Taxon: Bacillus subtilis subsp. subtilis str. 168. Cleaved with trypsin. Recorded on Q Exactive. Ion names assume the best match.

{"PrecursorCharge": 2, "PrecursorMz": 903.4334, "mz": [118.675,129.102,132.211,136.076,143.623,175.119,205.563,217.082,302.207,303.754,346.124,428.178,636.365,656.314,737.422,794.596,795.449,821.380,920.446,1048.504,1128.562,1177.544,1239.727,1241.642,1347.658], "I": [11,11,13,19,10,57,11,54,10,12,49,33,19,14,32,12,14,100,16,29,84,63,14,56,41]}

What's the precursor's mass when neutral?
1804.852 Da, which is the difference m/z − 1.00728 multiplied by 2.

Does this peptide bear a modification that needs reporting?
None to report.

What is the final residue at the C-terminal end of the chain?
R = arginine.

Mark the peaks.
175.119 [y_1 +R] | 821.380 [y_7] | 920.446 [y_8 +V] | 1048.504 [y_9 +Q] | 1177.544 [y_10 +E] | 1347.658 [y_12 +GL] | 217.082 [b_2 +TD] | 346.124 [b_3 +E]

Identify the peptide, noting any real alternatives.
TDELGLEQVGIEMTDR (confidence 0.99)

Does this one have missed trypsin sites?
No, none.

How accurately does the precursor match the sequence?
The expected m/z is 903.4329, making the error +0.5 ppm.

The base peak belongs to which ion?
The peak at m/z 821.380 belongs to y_7, i.e. the last 7 residues (GIEMTDR), charge 1+.